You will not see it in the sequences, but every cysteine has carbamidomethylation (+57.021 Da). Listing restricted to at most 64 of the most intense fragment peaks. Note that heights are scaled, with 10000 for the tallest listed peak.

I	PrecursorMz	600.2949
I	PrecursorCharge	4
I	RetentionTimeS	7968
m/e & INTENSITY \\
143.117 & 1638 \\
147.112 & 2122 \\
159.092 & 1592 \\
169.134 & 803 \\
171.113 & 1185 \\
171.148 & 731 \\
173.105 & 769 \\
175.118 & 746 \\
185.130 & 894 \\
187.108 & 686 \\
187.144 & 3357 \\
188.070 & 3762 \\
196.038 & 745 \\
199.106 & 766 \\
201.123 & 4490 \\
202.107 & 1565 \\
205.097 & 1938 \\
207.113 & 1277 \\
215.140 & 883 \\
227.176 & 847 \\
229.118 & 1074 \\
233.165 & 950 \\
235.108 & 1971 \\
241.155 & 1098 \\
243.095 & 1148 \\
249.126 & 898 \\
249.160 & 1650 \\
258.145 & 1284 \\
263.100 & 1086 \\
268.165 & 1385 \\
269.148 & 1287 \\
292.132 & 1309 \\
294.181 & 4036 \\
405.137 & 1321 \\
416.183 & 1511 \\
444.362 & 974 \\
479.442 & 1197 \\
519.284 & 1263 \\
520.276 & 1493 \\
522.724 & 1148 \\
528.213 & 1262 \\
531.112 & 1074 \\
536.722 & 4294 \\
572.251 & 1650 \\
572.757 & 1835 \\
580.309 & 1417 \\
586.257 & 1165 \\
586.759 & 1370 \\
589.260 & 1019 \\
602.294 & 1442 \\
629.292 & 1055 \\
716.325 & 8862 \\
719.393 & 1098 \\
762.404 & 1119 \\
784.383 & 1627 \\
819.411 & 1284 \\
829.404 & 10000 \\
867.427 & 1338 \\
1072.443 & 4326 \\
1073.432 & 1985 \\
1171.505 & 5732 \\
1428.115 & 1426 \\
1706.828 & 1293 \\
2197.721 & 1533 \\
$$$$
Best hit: FDEQTHGEQVLATILDGSYFK (0.90)
Elemental formula: C108H160N26O36
Precursor error: +0.7 ppm
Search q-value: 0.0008
From protein: Arginine--tRNA ligase (argS, Q6MLI2)
Measured neutral mass: 2397.150 Da
What each peak is: 147.112 -> y1, 235.108 -> a2, 263.100 -> b2, 294.181 -> y2, 528.213 -> b9-NH3^2, 536.722 -> b9^2, 586.257 -> b10^2, 586.759 -> b10^2+i, 716.325 -> y6, 719.393 -> y13-NH3^2, 829.404 -> y7, 1072.443 -> b9, 1171.505 -> b10

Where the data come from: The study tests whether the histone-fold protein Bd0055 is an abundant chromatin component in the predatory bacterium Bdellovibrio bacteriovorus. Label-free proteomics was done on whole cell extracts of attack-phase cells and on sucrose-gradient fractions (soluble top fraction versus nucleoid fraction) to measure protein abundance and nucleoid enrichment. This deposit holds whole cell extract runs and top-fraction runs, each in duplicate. Sample conditions: organism: Bdellovibrio bacteriovorus; material: cells; extract: whole cell extract; method: Q Exactive, HCD, 120 min gradient. Digestion was done with trypsin. Fragmentation mode: HCD.